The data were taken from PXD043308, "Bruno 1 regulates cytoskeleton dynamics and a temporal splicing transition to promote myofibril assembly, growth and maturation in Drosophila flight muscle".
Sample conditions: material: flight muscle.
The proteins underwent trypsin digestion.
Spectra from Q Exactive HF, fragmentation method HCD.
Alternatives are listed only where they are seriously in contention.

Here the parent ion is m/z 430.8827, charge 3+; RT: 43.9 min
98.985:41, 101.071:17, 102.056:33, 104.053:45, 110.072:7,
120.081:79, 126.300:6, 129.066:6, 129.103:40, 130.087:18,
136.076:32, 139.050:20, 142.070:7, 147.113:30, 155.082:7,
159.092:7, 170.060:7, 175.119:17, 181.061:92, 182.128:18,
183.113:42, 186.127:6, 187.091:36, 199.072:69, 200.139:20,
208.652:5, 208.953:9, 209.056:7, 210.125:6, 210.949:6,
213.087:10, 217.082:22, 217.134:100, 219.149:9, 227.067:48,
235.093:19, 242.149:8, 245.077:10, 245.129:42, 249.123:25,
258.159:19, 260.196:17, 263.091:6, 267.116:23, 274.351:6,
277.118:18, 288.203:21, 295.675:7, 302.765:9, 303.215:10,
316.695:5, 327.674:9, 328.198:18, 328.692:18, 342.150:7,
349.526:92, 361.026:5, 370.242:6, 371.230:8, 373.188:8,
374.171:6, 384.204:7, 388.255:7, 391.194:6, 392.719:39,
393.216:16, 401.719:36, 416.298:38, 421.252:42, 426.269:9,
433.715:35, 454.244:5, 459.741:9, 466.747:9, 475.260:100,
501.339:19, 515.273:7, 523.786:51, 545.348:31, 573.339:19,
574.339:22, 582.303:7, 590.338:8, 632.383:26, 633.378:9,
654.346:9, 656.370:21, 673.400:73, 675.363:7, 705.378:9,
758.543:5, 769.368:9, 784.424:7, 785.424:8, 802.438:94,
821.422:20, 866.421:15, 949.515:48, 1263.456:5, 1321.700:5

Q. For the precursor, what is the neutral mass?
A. The value is 1289.626 Da, the product of (m/z − 1.00728) and 3.

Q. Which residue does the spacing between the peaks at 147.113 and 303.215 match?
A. The peaks are 156.102 apart, matching arginine (R) with residue mass 156.101.

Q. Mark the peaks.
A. {"475.260": "y7^2", "802.438": "y6", "349.526": "y8^3", "120.081": "F immonium", "673.400": "y5", "523.786": "y8^2", "949.515": "y7", "227.067": "b2-H2O", "129.103": "y1-H2O", "392.719": "y6-H2O^2", "416.298": "y3", "102.056": "a1", "147.113": "y1", "217.082": "a2", "656.370": "y5-NH3", "200.139": "y3-NH3^2", "130.087": "y1-NH3", "328.198": "y5-H2O^2", "328.692": "y5-NH3^2", "101.071": "Q immonium", "393.216": "y6-NH3^2", "245.077": "b2", "303.215": "y2", "466.747": "y7-NH3^2", "785.424": "y6-NH3", "515.273": "y8-NH3^2", "374.171": "internal-PFE", "208.652": "y3^2"}

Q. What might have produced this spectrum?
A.
1. EDPFEQELRK (prob. 0.99)